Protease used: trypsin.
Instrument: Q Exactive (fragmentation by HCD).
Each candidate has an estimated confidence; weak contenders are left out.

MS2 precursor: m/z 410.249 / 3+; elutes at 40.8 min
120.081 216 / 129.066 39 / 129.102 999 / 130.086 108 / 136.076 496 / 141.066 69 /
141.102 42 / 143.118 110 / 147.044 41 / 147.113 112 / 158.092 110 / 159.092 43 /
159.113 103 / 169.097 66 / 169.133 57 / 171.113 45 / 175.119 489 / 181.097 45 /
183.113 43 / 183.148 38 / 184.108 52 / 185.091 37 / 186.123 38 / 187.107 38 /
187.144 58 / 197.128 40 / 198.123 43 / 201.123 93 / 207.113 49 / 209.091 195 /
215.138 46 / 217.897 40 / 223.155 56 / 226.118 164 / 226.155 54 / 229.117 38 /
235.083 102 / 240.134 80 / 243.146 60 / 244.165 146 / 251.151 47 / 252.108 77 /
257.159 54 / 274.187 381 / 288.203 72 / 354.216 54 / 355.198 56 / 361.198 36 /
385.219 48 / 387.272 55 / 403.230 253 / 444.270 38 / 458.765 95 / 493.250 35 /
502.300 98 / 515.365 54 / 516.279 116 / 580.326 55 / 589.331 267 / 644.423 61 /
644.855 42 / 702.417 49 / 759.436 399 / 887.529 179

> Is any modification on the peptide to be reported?
No, there is none to report.

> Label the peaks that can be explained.
* 175.119 = y1
* 274.187 = y2
* 403.230 = y3
* 502.300 = y4
* 589.331 = y5
* 702.417 = y6
* 759.436 = y7
* 887.529 = y8
* 444.270 = y8(2+)
* 158.092 = y1-NH3
* 257.159 = y2-NH3
* 385.219 = y3-H2O
* 186.123 = a2

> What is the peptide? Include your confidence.
VNKKGISVEVR (secure, 99%)

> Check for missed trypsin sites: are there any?
The count is 2, after K3 and K4.

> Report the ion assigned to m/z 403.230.
The ion y3 accounts for m/z 403.230: the last 3 residues (EVR), charge 1+.

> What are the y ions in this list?
y1, y2, y3, y4, y5, y6, y7 and y8.